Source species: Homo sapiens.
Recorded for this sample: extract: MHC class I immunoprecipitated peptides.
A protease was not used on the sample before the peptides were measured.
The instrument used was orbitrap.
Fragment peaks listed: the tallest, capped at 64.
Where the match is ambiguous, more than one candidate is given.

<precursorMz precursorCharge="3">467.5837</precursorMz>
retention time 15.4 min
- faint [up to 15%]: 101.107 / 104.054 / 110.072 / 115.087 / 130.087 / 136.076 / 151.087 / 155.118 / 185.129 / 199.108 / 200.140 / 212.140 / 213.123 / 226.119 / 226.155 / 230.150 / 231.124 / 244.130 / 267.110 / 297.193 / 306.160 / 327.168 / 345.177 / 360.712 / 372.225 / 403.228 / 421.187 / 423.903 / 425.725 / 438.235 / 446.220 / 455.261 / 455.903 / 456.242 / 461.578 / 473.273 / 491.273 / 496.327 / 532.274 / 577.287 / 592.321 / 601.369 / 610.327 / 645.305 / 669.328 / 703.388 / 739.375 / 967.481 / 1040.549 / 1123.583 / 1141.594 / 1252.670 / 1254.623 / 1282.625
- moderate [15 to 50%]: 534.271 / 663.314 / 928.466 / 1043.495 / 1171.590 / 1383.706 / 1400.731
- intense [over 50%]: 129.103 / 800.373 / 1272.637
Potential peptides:
1. KTKDKHEIDRM: firm
Modifications: none | Chemical formula: C58H101N19O19S | Theoretical neutral mass: 1399.7242 Da | Precursor mass error: +3.6 ppm | Backbone bonds with an ion: 9 of 10 | Order not shown by the fragments: R10-M11
Annotation: y2 +RM at 306.160; y3 +D at 421.187; y4 +I at 534.271; y5 +E at 663.314; y6 +H at 800.373; y7 +K at 928.466; y8 +D at 1043.495; y9 +K at 1171.590; y10 +T at 1272.637; b2 +KT at 230.150; b4 +KD at 473.273; b5 +K at 601.369; y5-H2O at 645.305; y10-H2O at 1254.623; b2-H2O at 212.140; b2-NH3 at 213.123; b4-H2O at 455.261; b4-NH3 at 456.242; b6-H2O++ at 360.712; b7-NH3++ at 425.725; a1 at 101.107; prec-H2O+++ at 461.578; prec at 1400.731; int KD at 244.130; int HE at 267.110; int TKD-H2O at 327.168; int TKD at 345.177; int KDK at 372.225; imm M at 104.054; imm H at 110.072